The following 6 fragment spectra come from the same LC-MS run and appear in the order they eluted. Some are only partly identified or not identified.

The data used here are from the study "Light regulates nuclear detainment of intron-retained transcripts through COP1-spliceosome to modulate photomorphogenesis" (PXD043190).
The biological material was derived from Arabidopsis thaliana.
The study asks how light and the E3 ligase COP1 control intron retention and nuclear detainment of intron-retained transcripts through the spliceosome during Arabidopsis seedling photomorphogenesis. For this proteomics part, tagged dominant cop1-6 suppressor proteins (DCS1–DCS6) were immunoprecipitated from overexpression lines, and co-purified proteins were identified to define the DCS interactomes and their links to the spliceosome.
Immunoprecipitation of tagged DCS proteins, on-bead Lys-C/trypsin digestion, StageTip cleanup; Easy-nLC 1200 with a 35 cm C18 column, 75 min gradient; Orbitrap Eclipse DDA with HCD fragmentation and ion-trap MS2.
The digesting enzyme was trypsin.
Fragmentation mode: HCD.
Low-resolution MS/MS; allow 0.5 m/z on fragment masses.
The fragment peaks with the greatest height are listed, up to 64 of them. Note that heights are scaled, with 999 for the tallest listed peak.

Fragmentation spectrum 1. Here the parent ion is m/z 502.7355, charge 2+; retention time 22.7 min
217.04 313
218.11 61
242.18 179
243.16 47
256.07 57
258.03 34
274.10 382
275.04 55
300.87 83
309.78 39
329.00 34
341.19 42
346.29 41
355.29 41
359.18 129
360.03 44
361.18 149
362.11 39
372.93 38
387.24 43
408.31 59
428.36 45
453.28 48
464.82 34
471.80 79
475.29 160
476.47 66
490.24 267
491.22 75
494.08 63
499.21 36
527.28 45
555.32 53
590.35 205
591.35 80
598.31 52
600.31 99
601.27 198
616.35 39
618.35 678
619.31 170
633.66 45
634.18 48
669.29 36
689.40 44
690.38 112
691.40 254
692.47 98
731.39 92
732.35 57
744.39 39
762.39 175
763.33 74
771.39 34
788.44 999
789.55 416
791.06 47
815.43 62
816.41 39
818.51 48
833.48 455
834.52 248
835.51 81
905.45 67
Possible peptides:
#1 SEGIQEADR (very strong, 99%)
Mods: none
Matched intensity: 53%
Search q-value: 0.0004
Ions assigned: 361.18 (y(3)+) | 490.24 (y(4)+) | 618.35 (y(5)+) | 731.39 (y(6)+) | 788.44 (y(7)+) | 217.04 (b(2)+) | 274.10 (b(3)+) | 387.24 (b(4)+) | 600.31 (y(5)-H2O+) | 601.27 (y(5)-NH3+) | 300.87 (y(5)-H2O++) | 771.39 (y(7)-NH3+) | 256.07 (b(3)-H2O+) | 359.18 (a(4)+) | 616.35 (a(6)+) | 362.11 (y(3)+ isotope) | 491.22 (y(4)+ isotope) | 619.31 (y(5)+ isotope) | 789.55 (y(7)+ isotope)

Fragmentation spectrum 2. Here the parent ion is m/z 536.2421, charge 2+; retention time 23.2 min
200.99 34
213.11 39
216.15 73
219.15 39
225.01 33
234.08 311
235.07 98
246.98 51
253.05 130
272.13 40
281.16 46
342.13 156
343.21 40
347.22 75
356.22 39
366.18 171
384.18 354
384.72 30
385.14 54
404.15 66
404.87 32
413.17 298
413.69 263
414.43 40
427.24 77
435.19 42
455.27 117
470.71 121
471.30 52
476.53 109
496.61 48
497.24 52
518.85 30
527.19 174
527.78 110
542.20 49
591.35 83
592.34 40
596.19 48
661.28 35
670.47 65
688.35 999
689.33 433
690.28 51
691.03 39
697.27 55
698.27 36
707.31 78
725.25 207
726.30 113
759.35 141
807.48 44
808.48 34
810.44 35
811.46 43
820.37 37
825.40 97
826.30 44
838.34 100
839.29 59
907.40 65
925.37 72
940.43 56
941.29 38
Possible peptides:
#1 MDHPDEISK (very strong, 99%)
Mods: none
Matched intensity: 66%
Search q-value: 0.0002
Ions assigned: 234.08 (y(2)+) | 347.22 (y(3)+) | 591.35 (y(5)+) | 688.35 (y(6)+) | 825.40 (y(7)+) | 413.17 (y(7)++) | 940.43 (y(8)+) | 470.71 (y(8)++) | 246.98 (b(2)+) | 384.18 (b(3)+) | 596.19 (b(5)+) | 725.25 (b(6)+) | 838.34 (b(7)+) | 925.37 (b(8)+) | 216.15 (y(2)-H2O+) | 807.48 (y(7)-H2O+) | 366.18 (b(3)-H2O+) | 707.31 (b(6)-H2O+) | 820.37 (b(7)-H2O+) | 907.40 (b(8)-H2O+) | 219.15 (a(2)+) | 356.22 (a(3)+) | 697.27 (a(6)+) | 527.19 (prec-H2O++) | 592.34 (y(5)+ isotope) | 689.33 (y(6)+ isotope) | 726.30 (b(6)+ isotope) | 826.30 (y(7)+ isotope) | 839.29 (b(7)+ isotope) | 941.29 (y(8)+ isotope)

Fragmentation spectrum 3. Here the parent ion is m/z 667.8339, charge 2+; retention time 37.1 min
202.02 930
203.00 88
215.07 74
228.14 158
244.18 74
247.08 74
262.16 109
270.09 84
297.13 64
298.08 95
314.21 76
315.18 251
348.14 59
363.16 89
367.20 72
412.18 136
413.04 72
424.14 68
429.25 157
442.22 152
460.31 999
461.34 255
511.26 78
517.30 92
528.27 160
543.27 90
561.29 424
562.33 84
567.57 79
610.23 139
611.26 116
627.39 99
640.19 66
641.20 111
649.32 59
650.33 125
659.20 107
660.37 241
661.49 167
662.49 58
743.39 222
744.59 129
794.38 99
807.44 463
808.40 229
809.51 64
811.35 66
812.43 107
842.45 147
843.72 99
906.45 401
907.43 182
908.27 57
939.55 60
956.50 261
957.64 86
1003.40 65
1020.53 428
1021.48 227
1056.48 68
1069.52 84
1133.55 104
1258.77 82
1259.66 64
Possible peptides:
#1 SNLNVM(+15.99)VTPTDK (very strong, 99%)
Mods: oxidation on M6
Matched intensity: 65%
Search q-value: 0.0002
Ions assigned: 262.16 (y(2)+) | 363.16 (y(3)+) | 460.31 (y(4)+) | 561.29 (y(5)+) | 660.37 (y(6)+) | 807.44 (y(7)+) | 906.45 (y(8)+) | 1020.53 (y(9)+) | 1133.55 (y(10)+) | 567.57 (y(10)++) | 202.02 (b(2)+) | 315.18 (b(3)+) | 429.25 (b(4)+) | 528.27 (b(5)+) | 244.18 (y(2)-H2O+) | 442.22 (y(4)-H2O+) | 543.27 (y(5)-H2O+) | 1003.40 (y(9)-NH3+) | 297.13 (b(3)-H2O+) | 298.08 (b(3)-NH3+) | 412.18 (b(4)-NH3+) | 511.26 (b(5)-NH3+) | 1056.48 (b(10)-NH3+) | 461.34 (y(4)+ isotope) | 562.33 (y(5)+ isotope) | 808.40 (y(7)+ isotope) | 907.43 (y(8)+ isotope) | 1021.48 (y(9)+ isotope)

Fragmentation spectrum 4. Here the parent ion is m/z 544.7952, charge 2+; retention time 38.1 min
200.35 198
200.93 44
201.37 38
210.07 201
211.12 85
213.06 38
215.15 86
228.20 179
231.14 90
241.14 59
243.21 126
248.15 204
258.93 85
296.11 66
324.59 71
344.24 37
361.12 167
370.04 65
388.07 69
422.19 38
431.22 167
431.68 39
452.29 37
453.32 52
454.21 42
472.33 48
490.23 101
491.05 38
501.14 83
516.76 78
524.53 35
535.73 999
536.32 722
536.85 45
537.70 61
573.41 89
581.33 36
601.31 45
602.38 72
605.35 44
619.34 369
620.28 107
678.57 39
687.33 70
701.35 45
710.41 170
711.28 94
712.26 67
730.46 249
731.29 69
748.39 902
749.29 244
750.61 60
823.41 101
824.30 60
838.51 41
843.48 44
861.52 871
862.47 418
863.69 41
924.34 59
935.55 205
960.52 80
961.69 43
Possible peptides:
#1 QVIEEELTK (very strong, 99%)
Mods: none
Matched intensity: 66%
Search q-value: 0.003
Ions assigned: 248.15 (y(2)+) | 361.12 (y(3)+) | 490.23 (y(4)+) | 619.34 (y(5)+) | 748.39 (y(6)+) | 861.52 (y(7)+) | 431.22 (y(7)++) | 960.52 (y(8)+) | 228.20 (b(2)+) | 231.14 (y(2)-NH3+) | 344.24 (y(3)-NH3+) | 472.33 (y(4)-H2O+) | 601.31 (y(5)-H2O+) | 602.38 (y(5)-NH3+) | 730.46 (y(6)-H2O+) | 843.48 (y(7)-H2O+) | 210.07 (b(2)-H2O+) | 452.29 (b(4)-H2O+) | 453.32 (b(4)-NH3+) | 581.33 (b(5)-H2O+) | 710.41 (b(6)-H2O+) | 823.41 (b(7)-H2O+) | 924.34 (b(8)-H2O+) | 535.73 (prec-H2O++) | 491.05 (y(4)+ isotope) | 620.28 (y(5)+ isotope) | 749.29 (y(6)+ isotope) | 862.47 (y(7)+ isotope) | 961.69 (y(8)+ isotope)

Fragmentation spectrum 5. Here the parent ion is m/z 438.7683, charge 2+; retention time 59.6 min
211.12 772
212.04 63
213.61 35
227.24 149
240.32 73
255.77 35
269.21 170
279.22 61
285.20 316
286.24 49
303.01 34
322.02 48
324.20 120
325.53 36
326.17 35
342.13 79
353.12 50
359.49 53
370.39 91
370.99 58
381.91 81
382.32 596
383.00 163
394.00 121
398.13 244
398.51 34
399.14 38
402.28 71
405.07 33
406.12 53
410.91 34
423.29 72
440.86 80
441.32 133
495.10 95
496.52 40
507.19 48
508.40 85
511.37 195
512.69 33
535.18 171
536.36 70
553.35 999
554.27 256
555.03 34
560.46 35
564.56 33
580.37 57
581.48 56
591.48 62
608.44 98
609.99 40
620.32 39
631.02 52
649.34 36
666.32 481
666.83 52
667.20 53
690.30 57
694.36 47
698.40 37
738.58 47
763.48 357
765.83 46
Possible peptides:
#1 LPIIGNLH (very weak, 20%)
#2 LPLIGNLH (very weak, 20%)
#3 LPILGNIH (very weak, 20%)
#4 LPIIGNIH (very weak, 20%)
Ions assigned for the first candidate: 269.21 (y(2)+) | 553.35 (y(5)+) | 666.32 (y(6)+) | 763.48 (y(7)+) | 382.32 (y(7)++) | 211.12 (b(2)+) | 324.20 (b(3)+) | 608.44 (b(6)+) | 649.34 (y(6)-NH3+) | 554.27 (y(5)+ isotope)

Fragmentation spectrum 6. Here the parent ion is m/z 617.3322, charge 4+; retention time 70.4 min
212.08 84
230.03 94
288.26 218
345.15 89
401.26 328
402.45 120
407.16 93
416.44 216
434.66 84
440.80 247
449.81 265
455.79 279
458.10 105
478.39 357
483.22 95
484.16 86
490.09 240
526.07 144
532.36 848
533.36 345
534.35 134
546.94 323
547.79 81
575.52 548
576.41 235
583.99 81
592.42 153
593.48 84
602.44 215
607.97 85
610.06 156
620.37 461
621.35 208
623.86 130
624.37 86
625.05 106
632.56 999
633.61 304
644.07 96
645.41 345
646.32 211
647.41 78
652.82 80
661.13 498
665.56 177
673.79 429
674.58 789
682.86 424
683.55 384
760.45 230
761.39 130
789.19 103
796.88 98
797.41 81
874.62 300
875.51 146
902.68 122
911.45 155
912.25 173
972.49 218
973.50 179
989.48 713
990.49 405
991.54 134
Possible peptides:
#1 ANELFVGRVAM(+15.99)IGFAASLLGEALT (moderate, 65%)
Ions assigned: 874.62 (y(9)+) | 575.52 (b(5)+) | 674.58 (b(6)+) | 797.41 (b(15)++) | 989.48 (b(19)++) | 576.41 (b(5)+ isotope) | 875.51 (y(9)+ isotope)